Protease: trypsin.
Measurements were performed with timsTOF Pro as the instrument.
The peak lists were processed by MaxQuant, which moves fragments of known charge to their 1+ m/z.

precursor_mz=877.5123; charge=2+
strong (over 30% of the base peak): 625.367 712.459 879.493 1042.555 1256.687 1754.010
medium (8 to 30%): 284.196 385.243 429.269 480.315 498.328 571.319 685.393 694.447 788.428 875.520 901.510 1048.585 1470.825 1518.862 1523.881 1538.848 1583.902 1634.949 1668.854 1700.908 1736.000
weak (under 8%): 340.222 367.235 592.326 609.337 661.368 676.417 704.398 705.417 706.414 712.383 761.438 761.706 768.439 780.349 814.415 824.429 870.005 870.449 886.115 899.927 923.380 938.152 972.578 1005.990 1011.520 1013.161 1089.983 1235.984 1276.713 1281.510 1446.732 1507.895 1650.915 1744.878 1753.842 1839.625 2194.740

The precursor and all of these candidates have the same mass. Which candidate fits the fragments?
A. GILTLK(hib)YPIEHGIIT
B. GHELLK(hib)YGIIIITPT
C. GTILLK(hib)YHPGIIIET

Option A.

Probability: 90%
Ions assigned: 284.20 b3; 367.24 b4-H2O; 385.24 b4; 429.27 int(TLK(hib)); 480.32 b5-H2O; 498.33 b5; 685.39 y11^2; 694.45 b6-H2O; 712.46 b6; 761.44 b13^2; 875.52 b7; 879.49 y8; 972.58 b8; 1042.56 y9; 1256.69 y10; 1470.83 y12; 1583.90 y13; 1634.95 b14; 1754.01 parent